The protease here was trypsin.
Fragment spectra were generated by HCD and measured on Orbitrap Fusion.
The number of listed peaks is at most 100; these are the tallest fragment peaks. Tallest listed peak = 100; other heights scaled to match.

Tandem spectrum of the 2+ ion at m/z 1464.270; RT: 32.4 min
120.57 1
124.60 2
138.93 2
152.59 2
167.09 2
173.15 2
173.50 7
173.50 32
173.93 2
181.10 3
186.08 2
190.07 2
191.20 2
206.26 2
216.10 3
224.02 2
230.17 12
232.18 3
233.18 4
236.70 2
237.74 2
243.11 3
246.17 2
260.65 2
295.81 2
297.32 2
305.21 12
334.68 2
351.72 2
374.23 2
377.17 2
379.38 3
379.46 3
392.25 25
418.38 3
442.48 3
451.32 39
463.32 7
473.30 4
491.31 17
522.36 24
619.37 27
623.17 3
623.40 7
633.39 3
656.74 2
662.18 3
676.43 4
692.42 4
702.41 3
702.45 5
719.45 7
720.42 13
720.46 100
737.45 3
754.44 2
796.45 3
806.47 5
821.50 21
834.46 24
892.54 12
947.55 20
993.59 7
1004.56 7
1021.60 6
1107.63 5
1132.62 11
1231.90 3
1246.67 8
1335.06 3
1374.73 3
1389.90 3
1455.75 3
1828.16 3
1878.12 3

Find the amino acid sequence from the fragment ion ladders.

The precursor ion (m/z 1464.270, charge 2+) has a neutral mass of 2926.525 Da.

For the y series, read from the C-terminus and start from water plus a proton (19.018):
y1 451.32: +432.30 = K(+304.21)
y2 522.36: +71.04 = A
y3 623.40: +101.04 = T
y4 720.46: +97.06 = P
y5 821.50: +101.04 = T
y6 892.54: +71.04 = A
y7 993.59: +101.05 = T
y8 1107.63: +114.04 = N
Delta (MH+ - last y): 1819.90 = an unresolved gap

b-ion ladder, read starting at the N-terminus, from a single proton (1.007):
b1 392.25: +391.24 = S with the terminal +304.21
b2 491.31: +99.06 = V
b3 619.37: +128.06 = Q
b4 720.42: +101.05 = T
b5 834.46: +114.04 = N
b6 947.55: +113.09 = L/I
b7 1004.56: +57.01 = G
b8 1132.62: +128.06 = Q
b9 1246.67: +114.05 = N
b10 1374.73: +128.06 = Q

The complement of y 1107.63 lies 446.18 from b 1374.73: an unresolved gap

So far the sequence reads [TMTpro]-SVQTNLGQNQ[446.18]NTATPTAK[TMTpro], with masses in place of the unread parts. L stands for leucine or isoleucine, which have the same mass.

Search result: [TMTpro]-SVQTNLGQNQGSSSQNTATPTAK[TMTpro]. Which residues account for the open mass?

446.18: GSSSQ, 446.176 by calculation
Total: 2926.524 Da calculated, 2926.525 Da from the precursor.

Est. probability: 99%
Annotated peaks:
451.32 → y_1
522.36 → y_2
623.40 → y_3
720.46 → y_4
821.50 → y_5
892.54 → y_6
993.59 → y_7
1107.63 → y_8
392.25 → b_1
491.31 → b_2
619.37 → b_3
720.42 → b_4
834.46 → b_5
947.55 → b_6
1004.56 → b_7
1132.62 → b_8
1246.67 → b_9
1374.73 → b_10
702.45 → y_4-H2O
473.30 → b_2-H2O
702.41 → b_4-H2O
463.32 → a_2
692.42 → a_4
806.47 → a_5
1455.75 → p-NH3 2+
216.10 → int TN
243.11 → int QN
305.21 → whole tag